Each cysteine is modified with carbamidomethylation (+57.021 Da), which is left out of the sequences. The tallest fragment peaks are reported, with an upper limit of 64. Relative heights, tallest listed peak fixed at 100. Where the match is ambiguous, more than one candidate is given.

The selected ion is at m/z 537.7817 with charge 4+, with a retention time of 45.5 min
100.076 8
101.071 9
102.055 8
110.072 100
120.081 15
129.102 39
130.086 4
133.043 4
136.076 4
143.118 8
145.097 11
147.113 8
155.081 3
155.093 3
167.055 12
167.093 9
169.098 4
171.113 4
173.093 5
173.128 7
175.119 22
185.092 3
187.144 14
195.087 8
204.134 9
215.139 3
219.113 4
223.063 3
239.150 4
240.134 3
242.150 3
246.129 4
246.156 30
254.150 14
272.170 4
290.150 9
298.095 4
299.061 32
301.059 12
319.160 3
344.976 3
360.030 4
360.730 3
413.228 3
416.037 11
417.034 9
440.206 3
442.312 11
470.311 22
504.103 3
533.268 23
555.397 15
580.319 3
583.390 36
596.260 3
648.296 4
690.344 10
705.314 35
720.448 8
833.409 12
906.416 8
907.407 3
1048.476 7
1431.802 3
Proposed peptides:
  RLSIIHCLGHQKGDSAEAR (prob. 99%)
Explained intensity: 54%
Stretches of unproven order: R1-I4, C7-Q11, S15-E17
Identified fragments: 175.119 (y1); 246.156 (y2); 533.268 (y5); 648.296 (y6); 705.314 (y7); 833.409 (y8); 470.311 (b4); 583.390 (b5); 720.448 (b6); 360.730 (b6++); 442.312 (a4); 555.397 (a5); 143.118 (LG-CO internal); 167.093 (GH-CO internal); 171.113 (LG internal); 195.087 (GH internal); 298.095 (HC internal); 101.071 (imm(Q)); 102.055 (imm(E)); 110.072 (imm(H)); 133.043 (imm(C(cam)))

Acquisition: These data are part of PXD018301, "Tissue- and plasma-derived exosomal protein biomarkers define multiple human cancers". The study's record names Homo sapiens and Mus musculus. The study profiles the proteome of exosomes and exomeres from cancer cell lines, tissue explants, plasma and other bodily fluids to find pan-exosome markers and cancer-specific exosomal protein biomarkers. Proteolytic enzyme: trypsin. Fragmentation | HCD.